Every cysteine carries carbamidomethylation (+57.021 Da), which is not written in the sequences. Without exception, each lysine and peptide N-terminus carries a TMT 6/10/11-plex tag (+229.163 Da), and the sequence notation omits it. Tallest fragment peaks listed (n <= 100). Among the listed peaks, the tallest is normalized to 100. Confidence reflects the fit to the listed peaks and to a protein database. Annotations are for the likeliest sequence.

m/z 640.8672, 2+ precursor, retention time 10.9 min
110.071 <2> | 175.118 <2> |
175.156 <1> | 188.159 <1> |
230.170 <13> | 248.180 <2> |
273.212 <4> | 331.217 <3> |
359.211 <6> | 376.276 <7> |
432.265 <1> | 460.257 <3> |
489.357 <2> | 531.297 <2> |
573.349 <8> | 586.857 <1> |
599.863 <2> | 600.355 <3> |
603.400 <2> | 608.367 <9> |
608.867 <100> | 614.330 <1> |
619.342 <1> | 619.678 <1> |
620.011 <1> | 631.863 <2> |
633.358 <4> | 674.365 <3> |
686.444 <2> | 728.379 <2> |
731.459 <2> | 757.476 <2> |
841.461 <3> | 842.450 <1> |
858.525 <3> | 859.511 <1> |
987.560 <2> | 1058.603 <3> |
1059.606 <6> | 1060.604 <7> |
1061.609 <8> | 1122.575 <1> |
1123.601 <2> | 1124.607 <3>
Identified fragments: y1 = 376.276, y2 = 489.357, y3 = 603.400, b1 = 359.211, b2 = 460.257, b3 = 531.297, y5-CH4SO = 757.476, y6-CH4SO = 858.525, b4-CH4SO = 614.330, b5-CH4SO = 728.379, b6-CH4SO = 841.461, a1 = 331.217, a2 = 432.265, precursor-CH4SO++ = 608.867, precursor-H2O++ = 631.863, whole tag = 230.170
Best match: ETAM[Oxidation]NIK
Confidence in the match: probable, 90%
Modifications: oxidation on M4
Calculated mass: 1279.7212 Da
Precursor error: -1.0 ppm
Intensity explained: 64%
Backbone bonds with an ion: 6 of 6
Organism: Qipengyuania flava
Measured neutral mass: 1279.720 Da
Order not fixed by the main ion series: none

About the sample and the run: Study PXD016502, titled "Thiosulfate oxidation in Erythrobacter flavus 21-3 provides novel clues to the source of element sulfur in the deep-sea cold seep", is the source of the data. The sample was prepared from Qipengyuania flava. Sample details: strain: 21-3; genome: CP032228; material: cells; genotype: wild type; medium: 2216E marine broth in artificial seawater. Proteolysis: trypsin. Mass spectrometer: Q Exactive Plus. Fragmentation method: HCD.